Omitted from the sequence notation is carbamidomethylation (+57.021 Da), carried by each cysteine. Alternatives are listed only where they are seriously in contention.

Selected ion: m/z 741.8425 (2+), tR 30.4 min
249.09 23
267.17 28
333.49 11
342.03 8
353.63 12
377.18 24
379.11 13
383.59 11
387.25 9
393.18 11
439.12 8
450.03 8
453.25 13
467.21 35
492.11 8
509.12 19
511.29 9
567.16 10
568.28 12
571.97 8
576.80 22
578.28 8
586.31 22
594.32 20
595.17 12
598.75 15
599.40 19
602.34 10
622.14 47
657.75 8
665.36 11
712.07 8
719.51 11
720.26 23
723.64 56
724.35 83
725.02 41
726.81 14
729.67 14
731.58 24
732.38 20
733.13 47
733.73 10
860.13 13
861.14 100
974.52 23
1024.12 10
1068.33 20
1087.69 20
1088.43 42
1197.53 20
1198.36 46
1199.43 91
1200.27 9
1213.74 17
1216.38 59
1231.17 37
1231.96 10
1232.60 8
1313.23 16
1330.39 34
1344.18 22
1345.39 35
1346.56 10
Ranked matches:
  HEQNIDCGGGYVK(+6.02) (99%)
PTMs: a heavy SILAC label on K13; Chemical formula: C55[13C]6H93N19O22S; Theoretical neutral mass: 1481.6665 Da; Intensity explained: 43%; Neutral mass: 1481.670 Da
Ions assigned:
- 586.31: y6
- 861.14: y8
- 974.52: y9
- 1088.43: y10
- 1216.38: y11
- 1345.39: y12
- 267.17: b2
- 509.12: b4
- 622.14: b5
- 1068.33: b10
- 1231.17: b11
- 1330.39: b12
- 511.29: y5-H2O
- 249.09: b2-H2O
- 377.18: b3-H2O
- 492.11: b4-NH3
- 720.26: b6-NH3
- 1313.23: b12-NH3
- 733.13: p-H2O 2+
- 1346.56: y12 iso1

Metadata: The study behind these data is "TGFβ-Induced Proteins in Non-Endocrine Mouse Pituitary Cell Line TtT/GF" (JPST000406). Organism: Mus musculus. Recorded for this sample: strain: TtT/GF; material: cultured cells; silac mix: vehicle (light) and TGFβ (heavy); fraction: fraction 6. Peptides were produced with trypsin as the protease. Instrument of acquisition: LTQ Orbitrap. Fragments were measured at unit resolution, so match them within 0.5 m/z.